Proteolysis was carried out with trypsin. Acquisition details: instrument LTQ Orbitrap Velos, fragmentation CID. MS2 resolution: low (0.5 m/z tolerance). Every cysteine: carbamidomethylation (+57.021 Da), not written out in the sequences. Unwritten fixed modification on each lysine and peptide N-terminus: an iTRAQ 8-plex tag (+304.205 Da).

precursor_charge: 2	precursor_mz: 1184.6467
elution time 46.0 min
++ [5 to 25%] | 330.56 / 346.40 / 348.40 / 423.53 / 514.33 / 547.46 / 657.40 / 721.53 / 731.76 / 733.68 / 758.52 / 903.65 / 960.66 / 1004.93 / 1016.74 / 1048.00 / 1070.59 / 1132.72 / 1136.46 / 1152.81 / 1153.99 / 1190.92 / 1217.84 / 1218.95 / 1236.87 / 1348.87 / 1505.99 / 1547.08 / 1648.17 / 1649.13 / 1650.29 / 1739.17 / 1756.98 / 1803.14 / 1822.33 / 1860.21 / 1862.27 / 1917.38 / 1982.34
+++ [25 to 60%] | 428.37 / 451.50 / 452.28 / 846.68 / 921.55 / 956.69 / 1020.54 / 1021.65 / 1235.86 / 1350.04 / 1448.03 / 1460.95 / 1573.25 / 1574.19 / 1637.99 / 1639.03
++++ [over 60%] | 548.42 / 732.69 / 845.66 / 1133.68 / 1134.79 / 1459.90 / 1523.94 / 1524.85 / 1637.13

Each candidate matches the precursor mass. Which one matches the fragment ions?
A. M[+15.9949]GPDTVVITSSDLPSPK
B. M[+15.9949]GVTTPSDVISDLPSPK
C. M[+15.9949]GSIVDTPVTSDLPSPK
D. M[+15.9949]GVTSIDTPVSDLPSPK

Answer: A
b and y ions that find a matching peak: 21 for A, 12 for B, 11 for C and 13 for D.

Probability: 99%
Peak labels: 451.50 (y1), 452.28 (b1), 548.42 (y2), 721.53 (b4), 732.69 (y4), 733.68 (y4 M+1), 845.66 (y5), 846.68 (y5 M+1), 903.65 (b6-H2O), 921.55 (b6), 960.66 (y6), 1020.54 (b7), 1133.68 (b8), 1134.79 (y8), 1217.84 (y9-H2O), 1218.95 (y9-H2O M+1), 1235.86 (y9), 1236.87 (y9 M+1), 1348.87 (y10), 1448.03 (y11), 1505.99 (b12-H2O), 1523.94 (b12), 1524.85 (b12 M+1), 1547.08 (y12), 1637.13 (b13), 1637.99 (b13 M+1), 1648.17 (y13), 1649.13 (y13 M+1), 1803.14 (b15-H2O), 1860.21 (y15), 1917.38 (y16)